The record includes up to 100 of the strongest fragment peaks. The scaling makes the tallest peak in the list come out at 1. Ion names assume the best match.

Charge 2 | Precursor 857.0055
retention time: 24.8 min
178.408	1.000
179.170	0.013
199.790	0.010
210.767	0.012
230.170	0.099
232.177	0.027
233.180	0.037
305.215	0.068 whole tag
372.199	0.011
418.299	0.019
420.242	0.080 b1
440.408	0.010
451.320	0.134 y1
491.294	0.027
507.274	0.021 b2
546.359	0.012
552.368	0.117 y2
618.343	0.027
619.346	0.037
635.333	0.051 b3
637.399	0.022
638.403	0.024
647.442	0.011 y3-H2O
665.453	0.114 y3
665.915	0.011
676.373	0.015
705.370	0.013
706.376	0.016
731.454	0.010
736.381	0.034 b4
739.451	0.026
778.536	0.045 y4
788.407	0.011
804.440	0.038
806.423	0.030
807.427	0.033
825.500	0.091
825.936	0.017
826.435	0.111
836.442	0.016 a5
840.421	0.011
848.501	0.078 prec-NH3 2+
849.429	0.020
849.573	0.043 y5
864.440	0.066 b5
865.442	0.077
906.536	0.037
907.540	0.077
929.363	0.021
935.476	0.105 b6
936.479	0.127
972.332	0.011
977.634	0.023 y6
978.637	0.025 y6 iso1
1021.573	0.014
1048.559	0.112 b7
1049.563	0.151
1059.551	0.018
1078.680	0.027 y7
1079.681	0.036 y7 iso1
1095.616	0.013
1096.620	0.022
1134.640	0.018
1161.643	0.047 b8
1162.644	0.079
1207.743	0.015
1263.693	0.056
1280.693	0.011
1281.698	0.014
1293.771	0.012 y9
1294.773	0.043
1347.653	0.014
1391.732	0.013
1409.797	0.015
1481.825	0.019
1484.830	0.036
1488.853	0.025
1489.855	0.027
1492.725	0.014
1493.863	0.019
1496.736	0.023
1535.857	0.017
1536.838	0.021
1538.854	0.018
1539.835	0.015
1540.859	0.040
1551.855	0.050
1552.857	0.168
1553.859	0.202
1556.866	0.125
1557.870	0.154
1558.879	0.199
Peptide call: [TMTpro]-DSQTQAILTK[TMTpro]
Estimated confidence: confident, 99%
Elemental formula: C62[13C]14H131N15[15N]4O24; Bonds covered: 9 of 9; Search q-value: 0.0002; Species: Homo sapiens; Observed mass: 1711.996 Da; Order taken from the database: none

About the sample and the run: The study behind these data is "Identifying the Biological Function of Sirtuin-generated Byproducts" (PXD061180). Sample: Homo sapiens. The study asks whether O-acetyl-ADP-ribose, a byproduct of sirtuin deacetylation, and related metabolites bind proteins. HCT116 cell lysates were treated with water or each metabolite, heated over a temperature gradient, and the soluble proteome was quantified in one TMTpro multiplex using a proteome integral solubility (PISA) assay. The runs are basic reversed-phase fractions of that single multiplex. Sample details: strain: HCT116; material: cell lysate; extract: soluble fraction after 48-58 °C heat gradient; multiplexed treatments: water control, O-acetyl-ADP-ribose, ADP-ribose, nicotinamide, NAD, AMP (1 mM each). Proteins were proteolysed with trypsin. Mass spectrometer: Orbitrap Fusion Lumos. Fragmentation method: HCD.